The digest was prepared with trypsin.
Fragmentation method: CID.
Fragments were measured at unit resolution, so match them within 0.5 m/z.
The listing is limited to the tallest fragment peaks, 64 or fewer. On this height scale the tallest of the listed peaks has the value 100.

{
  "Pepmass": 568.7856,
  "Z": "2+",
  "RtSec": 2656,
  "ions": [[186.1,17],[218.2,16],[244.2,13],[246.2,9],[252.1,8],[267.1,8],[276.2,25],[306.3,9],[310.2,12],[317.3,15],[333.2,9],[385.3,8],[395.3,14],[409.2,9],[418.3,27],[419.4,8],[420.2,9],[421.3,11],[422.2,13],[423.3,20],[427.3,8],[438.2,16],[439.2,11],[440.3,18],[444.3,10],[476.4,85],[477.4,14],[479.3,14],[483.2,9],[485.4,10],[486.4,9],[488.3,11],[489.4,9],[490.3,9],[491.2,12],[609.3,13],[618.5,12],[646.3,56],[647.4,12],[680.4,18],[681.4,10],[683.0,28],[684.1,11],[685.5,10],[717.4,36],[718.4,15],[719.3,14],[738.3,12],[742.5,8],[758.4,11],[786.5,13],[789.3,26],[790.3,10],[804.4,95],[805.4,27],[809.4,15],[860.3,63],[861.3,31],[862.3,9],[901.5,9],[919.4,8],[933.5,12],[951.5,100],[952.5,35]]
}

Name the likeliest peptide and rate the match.
GQM(ox)SADLTVAK - 99%

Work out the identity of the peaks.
{"218.2": "y2", "317.3": "y3", "418.3": "y4", "646.3": "y6", "717.4": "y7", "804.4": "y8", "951.5": "y9", "476.4": "y9^2", "186.1": "b2", "333.2": "b3", "420.2": "b4", "491.2": "b5", "919.4": "b9", "933.5": "y9-H2O", "901.5": "b9-H2O", "419.4": "y4 13C", "647.4": "y6 13C", "718.4": "y7 13C", "805.4": "y8 13C", "952.5": "y9 13C"}

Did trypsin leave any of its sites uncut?
No.

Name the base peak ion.
m/z 951.5: y9, the last 9 residues (MSADLTVAK), charge 1+.